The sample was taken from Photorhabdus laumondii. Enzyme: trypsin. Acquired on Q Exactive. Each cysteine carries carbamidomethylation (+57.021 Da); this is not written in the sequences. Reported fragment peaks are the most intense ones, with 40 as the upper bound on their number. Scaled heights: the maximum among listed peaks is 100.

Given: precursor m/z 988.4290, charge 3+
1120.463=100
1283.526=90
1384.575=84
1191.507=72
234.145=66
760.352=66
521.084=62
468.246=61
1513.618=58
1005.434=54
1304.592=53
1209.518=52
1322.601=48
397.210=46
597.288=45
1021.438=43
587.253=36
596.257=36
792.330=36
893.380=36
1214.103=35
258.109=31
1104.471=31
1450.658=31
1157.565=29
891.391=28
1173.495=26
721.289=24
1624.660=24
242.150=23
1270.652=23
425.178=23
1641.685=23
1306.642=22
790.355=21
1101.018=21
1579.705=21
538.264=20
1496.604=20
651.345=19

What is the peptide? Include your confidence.
DAYSFHATQTSLQETYDNMYEAYSK
Probability: 99%

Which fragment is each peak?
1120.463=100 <y9>
1283.526=90 <y10>
1384.575=84 <y11>
1191.507=72 <b11-H2O>
234.145=66 <y2>
760.352=66 <y6>
521.084=62 <none>
468.246=61 <y4>
1513.618=58 <y12>
1005.434=54 <y8>
1304.592=53 <b12-H2O>
1209.518=52 <b11>
1322.601=48 <b12>
397.210=46 <y3>
597.288=45 <y5>
1021.438=43 <b9>
587.253=36 <none>
596.257=36 <b11-H2O++>
792.330=36 <b7>
893.380=36 <b8>
1214.103=35 <none>
258.109=31 <internal QE>
1104.471=31 <b10-H2O>
1450.658=31 <b13>
1157.565=29 <none>
891.391=28 <y7>
1173.495=26 <none>
721.289=24 <b6>
1624.660=24 <y13-NH3>
242.150=23 <internal LQ>
1270.652=23 <none>
425.178=23 <none>
1641.685=23 <y13>
1306.642=22 <none>
790.355=21 <b14++>
1101.018=21 <none>
1579.705=21 <b14>
538.264=20 <none>
1496.604=20 <none>
651.345=19 <none>

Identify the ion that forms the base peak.
Ion y9 is the peak at m/z 1120.463: the last 9 residues (DNMYEAYSK), charge 1+.

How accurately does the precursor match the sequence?
Compared with the calculated m/z (988.4274), the error amounts to +1.6 ppm.

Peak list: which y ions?
y2, y3, y4, y5, y6, y7, y8, y9, y10, y11, y12 and y13.